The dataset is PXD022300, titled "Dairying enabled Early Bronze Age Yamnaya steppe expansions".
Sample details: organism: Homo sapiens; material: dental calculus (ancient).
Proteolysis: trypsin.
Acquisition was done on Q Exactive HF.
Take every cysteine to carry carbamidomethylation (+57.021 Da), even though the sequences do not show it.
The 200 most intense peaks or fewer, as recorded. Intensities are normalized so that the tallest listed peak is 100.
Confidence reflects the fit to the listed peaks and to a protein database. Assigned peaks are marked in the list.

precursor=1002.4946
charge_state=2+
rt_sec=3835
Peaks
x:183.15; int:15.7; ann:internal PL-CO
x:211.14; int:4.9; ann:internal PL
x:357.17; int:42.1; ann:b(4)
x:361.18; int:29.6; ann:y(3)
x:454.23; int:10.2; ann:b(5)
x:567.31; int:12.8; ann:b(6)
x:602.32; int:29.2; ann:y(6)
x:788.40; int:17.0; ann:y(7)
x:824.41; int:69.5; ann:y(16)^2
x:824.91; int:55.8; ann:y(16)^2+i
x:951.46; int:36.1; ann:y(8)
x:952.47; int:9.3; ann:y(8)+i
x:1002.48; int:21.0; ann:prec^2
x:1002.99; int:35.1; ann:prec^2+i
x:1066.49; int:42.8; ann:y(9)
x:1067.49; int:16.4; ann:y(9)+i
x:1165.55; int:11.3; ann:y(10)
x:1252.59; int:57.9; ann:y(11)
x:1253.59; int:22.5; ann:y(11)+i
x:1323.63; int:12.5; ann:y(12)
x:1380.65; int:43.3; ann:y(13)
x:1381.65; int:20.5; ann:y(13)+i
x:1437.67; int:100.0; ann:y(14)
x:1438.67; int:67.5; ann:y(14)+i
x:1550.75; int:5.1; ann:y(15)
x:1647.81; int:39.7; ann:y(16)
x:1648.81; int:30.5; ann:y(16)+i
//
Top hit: IGADPLGGASVDYWGAIGER, 99%
Modified residues: none; Formula: C89H134N24O29; Calculated monoisotopic mass: 2002.9749 Da; Order not fixed by the main ion series: I1-D4, G15-I17, G18-R20